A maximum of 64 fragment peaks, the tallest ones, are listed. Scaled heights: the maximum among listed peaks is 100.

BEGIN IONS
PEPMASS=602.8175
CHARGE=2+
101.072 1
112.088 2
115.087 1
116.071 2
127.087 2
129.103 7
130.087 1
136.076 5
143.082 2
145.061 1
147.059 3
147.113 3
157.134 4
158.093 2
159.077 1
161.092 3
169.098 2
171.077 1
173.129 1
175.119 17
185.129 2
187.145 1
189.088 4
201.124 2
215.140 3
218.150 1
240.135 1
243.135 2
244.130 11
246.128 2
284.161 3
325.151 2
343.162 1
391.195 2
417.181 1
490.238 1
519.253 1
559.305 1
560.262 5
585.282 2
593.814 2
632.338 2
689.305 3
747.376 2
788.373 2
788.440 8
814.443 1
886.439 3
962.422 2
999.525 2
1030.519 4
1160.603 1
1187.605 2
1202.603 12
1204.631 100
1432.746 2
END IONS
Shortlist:
  STLDRLQSER (0.99)
Precursor mass error: -0.3 ppm
Cleavages seen: 7 of 9
Neutral mass: 1203.620 Da
Fragment matches: 175.119 -> y1, 391.195 -> y3, 519.253 -> y4, 632.338 -> y5, 788.440 -> y6, 559.305 -> y9++, 189.088 -> b2, 814.443 -> b7, 1030.519 -> b9, 158.093 -> y1-NH3, 886.439 -> y7-NH3, 999.525 -> y8-NH3, 171.077 -> b2-H2O, 284.161 -> b3-H2O, 161.092 -> a2, 593.814 -> precursor-H2O++, 1204.631 -> precursor, 101.072 -> immonium Q, 112.088 -> immonium R-NH3

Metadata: Sample species: Mus musculus. Protein cleavage by trypsin. The instrument used was Q Exactive HF. Note that fragments of known charge are reported as if singly charged.